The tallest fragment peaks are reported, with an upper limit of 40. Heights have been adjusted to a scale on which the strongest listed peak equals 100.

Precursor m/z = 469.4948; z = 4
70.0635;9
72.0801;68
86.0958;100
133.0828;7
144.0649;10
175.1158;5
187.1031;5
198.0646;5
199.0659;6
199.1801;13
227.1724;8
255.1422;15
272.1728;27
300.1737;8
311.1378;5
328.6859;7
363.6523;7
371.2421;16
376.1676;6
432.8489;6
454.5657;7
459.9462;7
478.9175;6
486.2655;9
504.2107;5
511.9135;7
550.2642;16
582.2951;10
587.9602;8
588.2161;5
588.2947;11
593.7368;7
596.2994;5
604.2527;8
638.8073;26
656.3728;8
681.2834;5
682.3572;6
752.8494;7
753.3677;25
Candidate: LLDTAPTLADAVGLDVPR plus a calcium ion in place of two protons (+37.947 Da), site not determined
Assignment confidence: weak, 40%
Close rivals: other [weak, 60%]
Observed mass: 1873.950 Da
Fragment ions:
70.0635;9 <Imm-P>
72.0801;68 <Imm-V>
86.0958;100 <Imm-L/I>
133.0828;7 <unassigned>
144.0649;10 <unassigned>
175.1158;5 <y1>
187.1031;5 <unassigned>
198.0646;5 <unassigned>
199.0659;6 <unassigned>
199.1801;13 <a2>
227.1724;8 <b2>
255.1422;15 <y2-NH3>
272.1728;27 <y2>
300.1737;8 <y5(2+)>
311.1378;5 <unassigned>
328.6859;7 <y6(2+)>
363.6523;7 <unassigned>
371.2421;16 <y3>
376.1676;6 <unassigned>
432.8489;6 <unassigned>
454.5657;7 <unassigned>
459.9462;7 <unassigned>
478.9175;6 <unassigned>
486.2655;9 <y4>
504.2107;5 <unassigned>
511.9135;7 <unassigned>
550.2642;16 <unassigned>
582.2951;10 <y11(2+)>
587.9602;8 <unassigned>
588.2161;5 <unassigned>
588.2947;11 <unassigned>
593.7368;7 <unassigned>
596.2994;5 <unassigned>
604.2527;8 <unassigned>
638.8073;26 <unassigned>
656.3728;8 <y6>
681.2834;5 <unassigned>
682.3572;6 <unassigned>
752.8494;7 <unassigned>
753.3677;25 <unassigned>

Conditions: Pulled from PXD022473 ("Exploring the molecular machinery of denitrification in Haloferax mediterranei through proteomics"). Species sampled: Haloferax mediterranei ATCC 33500. Conditions of this sample: strain: R-4 (ATCC 33500); material: membrane fraction (detergent micelles); genotype: wild type; treatment: anaerobic with 50 mM nitrate (denitrifying); time: 6 days anaerobic incubation; medium: 20% salt water with 0.5% yeast extract; extract: Triton X-100 solubilised membrane proteins; method: reversed-phase peptide LC, positive ESI QTOF, Auto MS/MS. Protease used: trypsin. Fragmentation used: CID.